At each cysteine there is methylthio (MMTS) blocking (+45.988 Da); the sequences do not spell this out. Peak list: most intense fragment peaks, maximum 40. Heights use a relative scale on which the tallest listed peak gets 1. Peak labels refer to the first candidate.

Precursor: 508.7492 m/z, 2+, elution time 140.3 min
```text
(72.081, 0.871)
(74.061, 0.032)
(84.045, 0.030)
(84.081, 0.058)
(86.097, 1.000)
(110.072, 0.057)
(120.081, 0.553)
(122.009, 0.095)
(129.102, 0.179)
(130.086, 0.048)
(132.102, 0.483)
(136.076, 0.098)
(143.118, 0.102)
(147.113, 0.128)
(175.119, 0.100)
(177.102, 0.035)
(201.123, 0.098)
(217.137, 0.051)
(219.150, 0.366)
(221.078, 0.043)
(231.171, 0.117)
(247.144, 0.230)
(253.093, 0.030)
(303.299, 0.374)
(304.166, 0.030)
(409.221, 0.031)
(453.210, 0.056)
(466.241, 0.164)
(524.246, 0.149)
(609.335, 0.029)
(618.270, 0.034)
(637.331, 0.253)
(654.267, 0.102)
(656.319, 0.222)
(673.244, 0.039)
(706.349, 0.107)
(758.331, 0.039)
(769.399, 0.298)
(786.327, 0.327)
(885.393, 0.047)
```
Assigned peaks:
- y1, 132.102
- y2, 231.171
- b2, 201.123
- b4, 453.210
- b5, 524.246
- b6, 637.331
- b7, 786.327
- b8, 885.393
- a6, 609.335
- a7, 758.331
- int. HD, 253.093
- V immonium, 72.081
- L/I immonium, 86.097
- H immonium, 110.072
Peptide matches:
1. SLHDALCVL (45%)
2. SIHDALCVI (45%)
3. SLHDALCVI (5%)
These differ only by I and L, which have the same mass.
Neutral mass: 1015.484 Da

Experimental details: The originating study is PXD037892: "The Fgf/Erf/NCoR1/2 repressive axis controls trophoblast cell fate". The analysed material came from Mus musculus. Conditions of this sample: strain: TSGFP trophoblast stem cell line; material: trophoblast stem cells; genotype: Tbl1x-3xFlag overexpression; treatment: PD0325901; dose: 3 µM; extract: anti-FLAG co-immunoprecipitation of nuclear extract, on-bead digest; method: Q Exactive HF. enzyme=trypsin. The experiment used HCD for fragmentation.